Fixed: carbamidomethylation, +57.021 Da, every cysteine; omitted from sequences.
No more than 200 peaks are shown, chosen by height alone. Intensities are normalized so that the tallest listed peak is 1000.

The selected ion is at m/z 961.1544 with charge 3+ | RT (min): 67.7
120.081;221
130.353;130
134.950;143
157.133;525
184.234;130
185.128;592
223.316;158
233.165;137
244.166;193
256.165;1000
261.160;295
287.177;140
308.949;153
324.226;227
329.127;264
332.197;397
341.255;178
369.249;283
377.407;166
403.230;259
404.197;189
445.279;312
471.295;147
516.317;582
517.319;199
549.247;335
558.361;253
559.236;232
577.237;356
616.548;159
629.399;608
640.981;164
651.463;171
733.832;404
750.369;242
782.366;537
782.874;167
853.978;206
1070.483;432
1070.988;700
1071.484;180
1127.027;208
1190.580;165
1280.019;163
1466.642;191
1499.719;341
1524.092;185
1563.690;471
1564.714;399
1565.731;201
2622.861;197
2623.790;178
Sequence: AIALFLLPACTFPPPHLEDNM[Oxidation]LCPK - highly likely
Modified residues: oxidation on M21; Formula: C132H205N31O35S3; Calculated monoisotopic mass: 2880.4377 Da; Bond coverage: 9 of 24; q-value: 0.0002; Source protein: Developmental pluripotency-associated protein 4 (Dppa4, Q8CCG4); Position in protein: 258-282; Organism: Mus musculus; Order not shown by the fragments: A1-I2, P8-F12, P13-L22, P24-K25
Peaks accounted for:
  244.166 y2
  404.197 y3
  782.366 y13++
  1070.483 y18++
  1127.027 y19++
  185.128 b2
  256.165 b3
  369.249 b4
  516.317 b5
  629.399 b6
  1499.719 y13-CH4SO
  750.369 y13-CH4SO++
  157.133 a2
  341.255 a4
  233.165 internal LF-CO
  261.160 internal LF
  324.226 internal LLP
  329.127 internal PAC
  332.197 internal ALF
  445.279 internal IALF
  471.295 internal FLLP
  120.081 Imm-F
  517.319 b5 M+1
  782.874 y13++ M+1
  1070.988 y18++ M+1
  1071.484 y18++ M+2

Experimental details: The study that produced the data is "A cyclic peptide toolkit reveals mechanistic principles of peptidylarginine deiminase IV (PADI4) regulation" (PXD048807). Material from Mus musculus was analysed. Conditions of this sample: strain: E14 mouse embryonic stem cells; material: cell lysate; genotype: stable expression of human PADI4; extract: cyclic peptide pull-down. The peptides result from digestion with trypsin. How were the spectra acquired? On Q Exactive, using HCD.